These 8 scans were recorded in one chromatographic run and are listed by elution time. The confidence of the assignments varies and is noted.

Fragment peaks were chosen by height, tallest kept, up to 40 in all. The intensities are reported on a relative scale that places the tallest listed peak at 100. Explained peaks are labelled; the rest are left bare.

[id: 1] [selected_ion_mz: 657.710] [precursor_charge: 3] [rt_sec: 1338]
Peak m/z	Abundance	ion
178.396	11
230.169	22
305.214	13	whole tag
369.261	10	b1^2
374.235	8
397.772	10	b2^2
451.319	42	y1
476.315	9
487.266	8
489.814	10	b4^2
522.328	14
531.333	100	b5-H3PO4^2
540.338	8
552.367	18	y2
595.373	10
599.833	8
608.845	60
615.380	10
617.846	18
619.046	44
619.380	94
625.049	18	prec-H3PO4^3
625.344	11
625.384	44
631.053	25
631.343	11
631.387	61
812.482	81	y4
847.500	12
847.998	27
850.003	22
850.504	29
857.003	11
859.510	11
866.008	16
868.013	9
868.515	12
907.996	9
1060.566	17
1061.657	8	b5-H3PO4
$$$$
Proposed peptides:
#1 [TMTpro]-K[TMTpro]GPST[Phospho]PYTK[TMTpro], very likely, 95%

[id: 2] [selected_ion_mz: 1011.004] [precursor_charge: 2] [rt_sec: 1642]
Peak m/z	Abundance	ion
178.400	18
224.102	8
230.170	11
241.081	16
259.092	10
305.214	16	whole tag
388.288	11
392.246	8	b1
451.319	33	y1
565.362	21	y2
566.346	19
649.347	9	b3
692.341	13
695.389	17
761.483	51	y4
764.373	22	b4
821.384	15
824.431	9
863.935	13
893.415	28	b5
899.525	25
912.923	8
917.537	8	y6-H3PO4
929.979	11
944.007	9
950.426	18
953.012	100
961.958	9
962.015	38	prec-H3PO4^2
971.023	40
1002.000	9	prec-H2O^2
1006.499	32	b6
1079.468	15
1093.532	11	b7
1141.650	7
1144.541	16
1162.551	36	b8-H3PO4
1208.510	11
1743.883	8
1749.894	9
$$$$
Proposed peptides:
#1 [TMTpro]-SQEDEISS[Phospho]PVNK[TMTpro], near certain, 98%

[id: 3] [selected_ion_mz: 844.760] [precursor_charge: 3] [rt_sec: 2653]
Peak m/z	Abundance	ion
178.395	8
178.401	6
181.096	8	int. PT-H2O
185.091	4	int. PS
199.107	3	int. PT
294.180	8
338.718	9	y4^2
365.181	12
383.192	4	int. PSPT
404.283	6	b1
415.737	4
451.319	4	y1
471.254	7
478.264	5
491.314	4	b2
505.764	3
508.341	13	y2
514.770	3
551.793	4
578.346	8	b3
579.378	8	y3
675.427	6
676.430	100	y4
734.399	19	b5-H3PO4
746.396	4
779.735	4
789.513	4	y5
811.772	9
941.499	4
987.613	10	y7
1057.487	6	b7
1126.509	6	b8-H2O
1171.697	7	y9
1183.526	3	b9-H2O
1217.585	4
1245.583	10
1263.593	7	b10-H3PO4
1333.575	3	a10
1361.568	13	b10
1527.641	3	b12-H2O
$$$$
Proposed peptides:
#1 [TMTpro]-VSSSS[Phospho]PQSGC[Carbamidomethyl]PSPTIPAGK[TMTpro], likely, 75%
#2 [TMTpro]-VSSS[Phospho]SPQSGC[Carbamidomethyl]PSPTIPAGK[TMTpro], long shot, 20%
The peaks do not settle the modification site.

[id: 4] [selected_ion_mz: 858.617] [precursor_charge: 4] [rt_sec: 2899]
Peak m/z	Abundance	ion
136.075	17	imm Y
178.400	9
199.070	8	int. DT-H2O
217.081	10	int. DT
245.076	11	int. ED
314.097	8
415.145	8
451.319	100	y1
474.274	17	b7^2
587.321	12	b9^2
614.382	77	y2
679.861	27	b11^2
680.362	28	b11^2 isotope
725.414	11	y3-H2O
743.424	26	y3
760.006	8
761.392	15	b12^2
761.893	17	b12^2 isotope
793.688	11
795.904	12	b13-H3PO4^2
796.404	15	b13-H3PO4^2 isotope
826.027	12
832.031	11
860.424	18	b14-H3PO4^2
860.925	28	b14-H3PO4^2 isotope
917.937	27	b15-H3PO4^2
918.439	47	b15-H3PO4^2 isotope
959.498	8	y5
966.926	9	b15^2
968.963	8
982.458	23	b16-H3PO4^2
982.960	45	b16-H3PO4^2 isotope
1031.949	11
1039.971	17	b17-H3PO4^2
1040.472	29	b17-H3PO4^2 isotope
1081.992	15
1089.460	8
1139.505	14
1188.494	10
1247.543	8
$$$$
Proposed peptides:
#1 [TMTpro]-GLMAGGRPEGQYS[Phospho]EDEDT[Phospho]DTDEYK[TMTpro], very likely, 90%
#2 [TMTpro]-GLMAGGRPEGQYS[Phospho]EDEDTDT[Phospho]DEYK[TMTpro], long shot, 10%
The peaks do not settle the modification site.

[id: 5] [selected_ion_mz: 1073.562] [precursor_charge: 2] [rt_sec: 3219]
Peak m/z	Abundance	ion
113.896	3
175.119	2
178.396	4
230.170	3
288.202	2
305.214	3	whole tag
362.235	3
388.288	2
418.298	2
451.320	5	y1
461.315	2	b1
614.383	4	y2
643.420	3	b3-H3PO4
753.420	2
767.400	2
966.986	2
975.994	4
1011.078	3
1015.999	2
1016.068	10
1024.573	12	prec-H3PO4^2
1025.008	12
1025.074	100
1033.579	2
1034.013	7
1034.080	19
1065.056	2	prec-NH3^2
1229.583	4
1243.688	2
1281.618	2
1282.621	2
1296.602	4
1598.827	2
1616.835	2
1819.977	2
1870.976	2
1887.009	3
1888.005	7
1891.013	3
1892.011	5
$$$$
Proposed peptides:
#1 [TMTpro]-RLS[Phospho]SQFENSVYK[TMTpro], toss-up, 45%
#2 [TMTpro]-RLSS[Phospho]QFENSVYK[TMTpro], long shot, 25%
#3 [TMTpro]-RLSSQFENS[Phospho]VYK[TMTpro], long shot, 20%
The peaks do not settle the modification site.

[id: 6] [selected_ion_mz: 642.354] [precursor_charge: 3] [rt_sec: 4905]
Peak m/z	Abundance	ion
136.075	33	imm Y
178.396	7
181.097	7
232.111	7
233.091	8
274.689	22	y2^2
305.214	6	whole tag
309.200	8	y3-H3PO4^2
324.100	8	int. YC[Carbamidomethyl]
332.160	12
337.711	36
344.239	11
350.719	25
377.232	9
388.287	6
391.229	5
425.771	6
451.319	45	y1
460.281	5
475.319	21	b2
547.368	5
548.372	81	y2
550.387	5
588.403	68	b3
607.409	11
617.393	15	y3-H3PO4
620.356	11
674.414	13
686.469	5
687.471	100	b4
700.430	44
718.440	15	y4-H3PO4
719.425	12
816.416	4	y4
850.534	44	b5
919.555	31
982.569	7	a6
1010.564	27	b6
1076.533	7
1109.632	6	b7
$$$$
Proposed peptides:
#1 [TMTpro]-GLIVYC[Carbamidomethyl]VTS[Phospho]PK[TMTpro], near certain, 99%

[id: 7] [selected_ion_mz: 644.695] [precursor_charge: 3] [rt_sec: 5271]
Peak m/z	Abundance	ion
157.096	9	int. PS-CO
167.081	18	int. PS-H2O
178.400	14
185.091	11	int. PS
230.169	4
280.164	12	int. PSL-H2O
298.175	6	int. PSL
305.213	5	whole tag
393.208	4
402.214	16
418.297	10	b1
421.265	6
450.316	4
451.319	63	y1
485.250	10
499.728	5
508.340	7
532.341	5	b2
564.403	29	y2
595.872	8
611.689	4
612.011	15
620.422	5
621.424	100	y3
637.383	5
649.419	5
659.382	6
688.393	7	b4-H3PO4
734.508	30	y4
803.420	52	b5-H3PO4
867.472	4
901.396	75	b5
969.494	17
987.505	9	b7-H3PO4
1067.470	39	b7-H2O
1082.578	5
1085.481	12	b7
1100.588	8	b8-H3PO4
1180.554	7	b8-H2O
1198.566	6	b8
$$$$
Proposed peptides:
#1 [TMTpro]-LNSS[Phospho]DPSLIGLK[TMTpro], toss-up, 60%
#2 [TMTpro]-LNS[Phospho]SDPSLIGLK[TMTpro], toss-up, 40%
The peaks do not settle the modification site.

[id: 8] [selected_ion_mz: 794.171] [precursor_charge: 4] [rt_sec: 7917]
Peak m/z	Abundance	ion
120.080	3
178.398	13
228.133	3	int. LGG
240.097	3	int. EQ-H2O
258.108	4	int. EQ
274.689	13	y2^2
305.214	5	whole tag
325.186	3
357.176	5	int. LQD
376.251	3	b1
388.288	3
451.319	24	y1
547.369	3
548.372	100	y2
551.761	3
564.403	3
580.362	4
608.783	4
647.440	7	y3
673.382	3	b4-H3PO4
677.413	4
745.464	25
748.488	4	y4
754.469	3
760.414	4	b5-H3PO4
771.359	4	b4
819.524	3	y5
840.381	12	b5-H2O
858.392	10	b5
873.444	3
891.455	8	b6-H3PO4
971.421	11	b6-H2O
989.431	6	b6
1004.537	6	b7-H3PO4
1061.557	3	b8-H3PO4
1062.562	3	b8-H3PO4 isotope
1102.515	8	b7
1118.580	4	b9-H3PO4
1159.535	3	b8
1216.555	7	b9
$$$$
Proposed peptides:
#1 [TMTpro]-AS[Phospho]LDSMLGGLEQELQDLGIATVPK[TMTpro], near certain, 99%

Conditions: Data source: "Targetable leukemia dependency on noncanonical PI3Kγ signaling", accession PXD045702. The material is from Homo sapiens. Urea lysis, reduction/alkylation, LysC/trypsin digestion, TMTpro-18plex labelling, Fe-NTA phosphopeptide enrichment (mini-phos), StageTip desalting; nanoLC on Accucore C18 column, Orbitrap Fusion Lumos with FAIMSpro, high-resolution MS2. The sample: extract: phosphopeptide enrichment (Fe-NTA). Enzyme used for proteolysis: trypsin. Instrument used: Orbitrap Fusion Lumos. Fragmentation used: HCD.